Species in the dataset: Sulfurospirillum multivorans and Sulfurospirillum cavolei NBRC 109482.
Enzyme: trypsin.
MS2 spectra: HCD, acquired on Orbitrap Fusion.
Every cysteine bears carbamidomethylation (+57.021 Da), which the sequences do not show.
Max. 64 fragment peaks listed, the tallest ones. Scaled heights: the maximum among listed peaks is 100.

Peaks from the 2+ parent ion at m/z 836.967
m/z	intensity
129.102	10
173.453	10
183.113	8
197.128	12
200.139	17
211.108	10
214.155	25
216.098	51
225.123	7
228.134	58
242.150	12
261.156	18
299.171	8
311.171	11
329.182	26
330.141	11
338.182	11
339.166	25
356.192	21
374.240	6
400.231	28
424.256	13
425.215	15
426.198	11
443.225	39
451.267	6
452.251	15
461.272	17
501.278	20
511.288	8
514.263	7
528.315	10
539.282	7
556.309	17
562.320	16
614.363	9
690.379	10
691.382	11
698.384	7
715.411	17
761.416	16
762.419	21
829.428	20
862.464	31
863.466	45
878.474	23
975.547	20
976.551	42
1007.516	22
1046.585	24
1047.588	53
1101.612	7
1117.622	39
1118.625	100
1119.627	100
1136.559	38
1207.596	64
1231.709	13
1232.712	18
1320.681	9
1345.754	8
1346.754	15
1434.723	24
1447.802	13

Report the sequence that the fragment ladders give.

Precursor at m/z 836.967 and 2+, hence neutral mass 1671.919 Da.

Stepping through the y ions from the C-terminus, beginning from water plus a proton (19.018):
y2 261.156: +242.138 = a gap that could be E + L/I, or K + N
y3 374.240: +113.084 = L/I
y4 461.272: +87.032 = S
y5 562.320: +101.048 = T
y6 690.379: +128.059 = Q
y7 761.416: +71.037 = A
y8 862.464: +101.048 = T
y9 975.547: +113.083 = L/I
y10 1046.585: +71.038 = A
y11 1117.622: +71.037 = A
Step from the final y ion to the whole peptide (MH+): 555.30 = an open gap

b ions read from the N-terminal end; the starting point is a proton (1.007):
b2 228.134: +227.127 = a gap that could be A + R, or L/I + N, or Q + V
b3 329.182: +101.048 = T
b4 443.225: +114.043 = N
b5 556.309: +113.084 = L/I
b7 698.384: +142.075 = maybe A + A

Result: {227.127}TNLAALTAQTSL{242.138}, incomplete where a mass is shown. Each L may be isoleucine.

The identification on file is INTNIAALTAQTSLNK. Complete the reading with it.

227.127 Da is IN, whose residues add up to 227.127.
242.138 Da is NK, whose residues add up to 242.138.
The peptide's calculated mass is 1671.916 Da.

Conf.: secure, 99%
Matched peaks:
261.156: y2
374.240: y3
461.272: y4
562.320: y5
690.379: y6
761.416: y7
862.464: y8
975.547: y9
1046.585: y10
1117.622: y11
228.134: b2
329.182: b3
443.225: b4
556.309: b5
698.384: b7
129.102: y1-H2O
211.108: b2-NH3
311.171: b3-H2O
425.215: b4-H2O
426.198: b4-NH3
539.282: b5-NH3
200.139: a2
528.315: a5
299.171: internal NIA
330.141: internal NTN